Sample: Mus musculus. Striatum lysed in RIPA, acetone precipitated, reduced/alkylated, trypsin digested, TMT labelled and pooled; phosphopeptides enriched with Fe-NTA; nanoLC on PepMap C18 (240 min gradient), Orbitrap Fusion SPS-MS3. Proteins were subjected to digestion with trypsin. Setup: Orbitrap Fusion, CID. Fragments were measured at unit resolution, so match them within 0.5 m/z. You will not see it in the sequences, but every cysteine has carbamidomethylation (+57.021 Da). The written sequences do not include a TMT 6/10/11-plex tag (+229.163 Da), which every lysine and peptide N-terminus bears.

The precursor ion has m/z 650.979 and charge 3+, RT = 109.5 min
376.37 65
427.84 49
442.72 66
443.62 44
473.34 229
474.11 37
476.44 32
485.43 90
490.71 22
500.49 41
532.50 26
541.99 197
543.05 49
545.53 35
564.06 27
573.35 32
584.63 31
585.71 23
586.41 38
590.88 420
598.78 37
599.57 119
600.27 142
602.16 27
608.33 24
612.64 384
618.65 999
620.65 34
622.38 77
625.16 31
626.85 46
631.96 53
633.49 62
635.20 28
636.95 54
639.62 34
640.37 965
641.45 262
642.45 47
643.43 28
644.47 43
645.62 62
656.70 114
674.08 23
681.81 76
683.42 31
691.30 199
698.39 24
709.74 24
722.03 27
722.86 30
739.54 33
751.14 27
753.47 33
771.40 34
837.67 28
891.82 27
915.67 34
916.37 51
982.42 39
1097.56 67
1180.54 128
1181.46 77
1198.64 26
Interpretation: GSAQES(ph)LDTIS(ph)PK, good; or GS(ph)AQESLDTIS(ph)PK, speculative
PTMs: phosphorylation on S6 and phosphorylation on S11 | Elemental formula: C71[13C]8H135N17[15N]2O33P2 | Explained intensity: 67% | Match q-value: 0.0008 | Protein's organism: Mus musculus
Annotation under the best match: 376.37 is y1+, 473.34 is y2+, 485.43 is y6++, 541.99 is y7++, 573.35 is b4+, 590.88 is b9-H2O++, 599.57 is b9++, 618.65 is precursor-H3PO4+++, 622.38 is y3-H2O+, 640.37 is y3+, 641.45 is y3+ M+1, 656.70 is b10++, 691.30 is b11-H3PO4++, 753.47 is y4+, 771.40 is b6-H3PO4+, 982.42 is b7+, 1097.56 is b8+, 1180.54 is b9-H2O+, 1181.46 is b9-H2O+ M+1, 1198.64 is b9+